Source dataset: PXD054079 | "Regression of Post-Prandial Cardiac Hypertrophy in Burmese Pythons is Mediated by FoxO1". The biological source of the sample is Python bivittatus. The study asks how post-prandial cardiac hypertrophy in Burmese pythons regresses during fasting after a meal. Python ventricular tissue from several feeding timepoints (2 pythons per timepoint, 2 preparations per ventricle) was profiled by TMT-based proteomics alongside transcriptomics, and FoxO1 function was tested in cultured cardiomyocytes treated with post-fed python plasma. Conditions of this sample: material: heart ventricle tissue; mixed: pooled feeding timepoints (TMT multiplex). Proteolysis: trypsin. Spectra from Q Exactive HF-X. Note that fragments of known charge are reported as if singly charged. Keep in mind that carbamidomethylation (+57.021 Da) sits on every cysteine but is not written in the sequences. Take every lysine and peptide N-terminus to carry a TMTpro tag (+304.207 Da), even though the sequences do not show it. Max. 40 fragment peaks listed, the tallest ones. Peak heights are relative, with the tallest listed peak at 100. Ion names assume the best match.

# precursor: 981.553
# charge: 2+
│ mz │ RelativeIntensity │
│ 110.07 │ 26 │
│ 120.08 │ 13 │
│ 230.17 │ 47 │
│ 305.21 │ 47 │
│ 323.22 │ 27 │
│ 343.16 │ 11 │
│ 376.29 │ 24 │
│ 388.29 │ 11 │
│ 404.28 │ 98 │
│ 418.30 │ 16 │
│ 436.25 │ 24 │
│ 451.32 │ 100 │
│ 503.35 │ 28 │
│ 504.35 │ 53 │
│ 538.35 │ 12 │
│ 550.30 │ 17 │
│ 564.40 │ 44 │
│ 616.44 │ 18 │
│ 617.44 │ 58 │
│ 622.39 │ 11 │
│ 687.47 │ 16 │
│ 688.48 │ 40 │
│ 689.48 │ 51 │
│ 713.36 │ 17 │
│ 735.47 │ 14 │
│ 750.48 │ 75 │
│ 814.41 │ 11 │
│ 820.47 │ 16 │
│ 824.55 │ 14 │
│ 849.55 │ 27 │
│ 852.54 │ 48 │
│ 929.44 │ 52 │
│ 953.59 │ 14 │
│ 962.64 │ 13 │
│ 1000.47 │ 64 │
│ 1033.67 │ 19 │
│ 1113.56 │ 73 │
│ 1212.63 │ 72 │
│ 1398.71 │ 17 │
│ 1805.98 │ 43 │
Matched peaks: {"intact tag": 305.21, "b1+": 436.25, "y1+": 451.32, "b2+": 550.30, "y2+": 564.40, "b3+": 713.36, "y3+": 750.48, "b4+": 814.41, "y4+": 849.55, "b5+": 929.44, "y5+": 962.64, "b6+": 1000.47, "y6+": 1033.67, "b7+": 1113.56, "b8+": 1212.63, "b9+": 1398.71}
ID: MNYTDALVWLK
How sure: confident, 99%
Close rivals: nothing close
Modified residues: only the fixed ones | Backbone bonds with an ion: 10 of 10 | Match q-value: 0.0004 | Protein: Asparagine--tRNA ligase, cytoplasmic (NARS, A0A9F5MVM7) | Residues: 435-445 | Protein's organism: Python bivittatus | Measured neutral mass: 1961.091 Da | Order taken from the database: none